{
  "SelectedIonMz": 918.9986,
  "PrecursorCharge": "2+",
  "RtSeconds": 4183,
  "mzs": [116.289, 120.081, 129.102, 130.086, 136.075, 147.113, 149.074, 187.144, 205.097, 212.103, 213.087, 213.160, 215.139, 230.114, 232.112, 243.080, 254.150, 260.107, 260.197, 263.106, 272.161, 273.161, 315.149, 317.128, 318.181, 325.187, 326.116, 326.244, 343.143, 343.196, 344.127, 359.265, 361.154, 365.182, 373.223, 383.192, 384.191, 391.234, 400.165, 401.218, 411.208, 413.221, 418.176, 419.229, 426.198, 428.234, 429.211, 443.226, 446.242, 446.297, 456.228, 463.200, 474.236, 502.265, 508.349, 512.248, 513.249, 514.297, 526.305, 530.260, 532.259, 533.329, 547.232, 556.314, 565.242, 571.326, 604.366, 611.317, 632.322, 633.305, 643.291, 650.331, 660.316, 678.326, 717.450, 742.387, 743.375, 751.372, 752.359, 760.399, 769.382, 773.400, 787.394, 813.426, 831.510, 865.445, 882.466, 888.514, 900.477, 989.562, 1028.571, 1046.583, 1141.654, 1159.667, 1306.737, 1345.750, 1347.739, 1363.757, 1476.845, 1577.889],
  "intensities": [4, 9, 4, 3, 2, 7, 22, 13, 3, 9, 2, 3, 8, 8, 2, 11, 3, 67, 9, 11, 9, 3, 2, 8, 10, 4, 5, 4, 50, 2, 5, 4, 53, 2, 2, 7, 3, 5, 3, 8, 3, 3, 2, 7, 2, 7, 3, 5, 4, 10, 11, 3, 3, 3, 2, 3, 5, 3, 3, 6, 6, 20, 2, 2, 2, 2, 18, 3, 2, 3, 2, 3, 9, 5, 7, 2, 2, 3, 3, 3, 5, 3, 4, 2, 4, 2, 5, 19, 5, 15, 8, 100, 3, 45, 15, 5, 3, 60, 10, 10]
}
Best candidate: MQTIGFIGTGNLASSVIK (confidence 99%)
Modifications: none
Chemical formula: C81H137N21O25S
Precursor mass error: +0.6 ppm
Share of listed intensity explained: 76%
From protein: Pyrroline-5-carboxylate reductase (proC, A0A857DK58)
Assigned peaks: y11 1046.583, b2 260.107, y14 1363.757, b3 361.154, b3-H2O 343.143, y12 1159.667, y5 533.329, y9 888.514, y6 604.366, y10 989.562, y13 1306.737, TI-CO internal 187.144, b4-H2O 456.228, b2-NH3 243.080, y4 446.297, y15 1476.845, y16 1577.889, IGF internal 318.181, b6-H2O 660.316, immonium F 120.081, QT-H2O internal 212.103, TIG internal 272.161, y2 260.197, TI internal 215.139, y11-H2O 1028.571, QT internal 230.114, y1 147.113, y7 717.450, TIGF internal 419.229, b5-H2O 513.249, b6 678.326, b3-NH3 344.127, y14-H2O 1345.750, y3 359.265, a4 446.242, QTI-H2O internal 325.187, y1-H2O 129.102, b7-H2O 773.400, a6 650.331, b4 474.236, y12-H2O 1141.654, VI internal 213.160, y1-NH3 130.086, GF internal 205.097, TIG-H2O internal 254.150, a2 232.112, QTI internal 343.196

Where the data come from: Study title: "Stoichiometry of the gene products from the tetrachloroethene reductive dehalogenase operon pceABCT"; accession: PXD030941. The biological source of the sample is Dehalobacter restrictus. The proteins were cleaved with trypsin. Run on Orbitrap Exploris 480, fragmented with HCD.